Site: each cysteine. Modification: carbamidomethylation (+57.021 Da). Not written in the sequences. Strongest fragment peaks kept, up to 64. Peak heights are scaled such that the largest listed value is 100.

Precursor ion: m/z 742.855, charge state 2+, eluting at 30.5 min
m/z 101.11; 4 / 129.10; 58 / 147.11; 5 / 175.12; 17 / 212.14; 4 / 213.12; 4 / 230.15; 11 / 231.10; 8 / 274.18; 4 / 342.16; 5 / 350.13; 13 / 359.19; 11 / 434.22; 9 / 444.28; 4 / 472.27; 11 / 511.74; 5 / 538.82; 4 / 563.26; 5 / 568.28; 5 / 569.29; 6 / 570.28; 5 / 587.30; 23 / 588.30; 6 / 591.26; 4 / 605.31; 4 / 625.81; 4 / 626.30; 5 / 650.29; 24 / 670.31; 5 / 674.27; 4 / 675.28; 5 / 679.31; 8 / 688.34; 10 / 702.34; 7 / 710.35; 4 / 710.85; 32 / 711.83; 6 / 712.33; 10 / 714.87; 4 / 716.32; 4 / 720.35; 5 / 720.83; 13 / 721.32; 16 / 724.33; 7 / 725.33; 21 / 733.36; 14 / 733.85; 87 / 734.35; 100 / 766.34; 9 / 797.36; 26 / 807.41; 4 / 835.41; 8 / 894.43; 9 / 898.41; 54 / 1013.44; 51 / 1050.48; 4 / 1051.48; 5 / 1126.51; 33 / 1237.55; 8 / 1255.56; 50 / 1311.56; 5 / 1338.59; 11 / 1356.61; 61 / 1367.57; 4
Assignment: KTELDTFSECVR
Estimated confidence: 0.99
Elemental formula: C62H101N17O23S | Theoretical neutral mass: 1483.6977 Da | Share of listed intensity explained: 67% | Measured neutral mass: 1483.695 Da
Assigned peaks:
precursor-NH3 2+	734.35
precursor-H2O 2+	733.85
y11	1356.61
y7	898.41
y8	1013.44
y10	1255.56
y9	1126.51
y6	797.36
y5	650.29
b5	587.30
y1	175.12
b4	472.27
y11-H2O	1338.59
b2	230.15
b3	359.19
b6	688.34
y3	434.22
b7	835.41
TE internal	231.10
y10-H2O	1237.55
b5-H2O	569.29
b5-NH3	570.28
y4	563.26
b9	1051.48
a4	444.28
b2-NH3	213.12
a1	101.11
b2-H2O	212.14

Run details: Sample conditions: run type: standard. Note that fragmentation was by HCD. Material: synthetic peptides.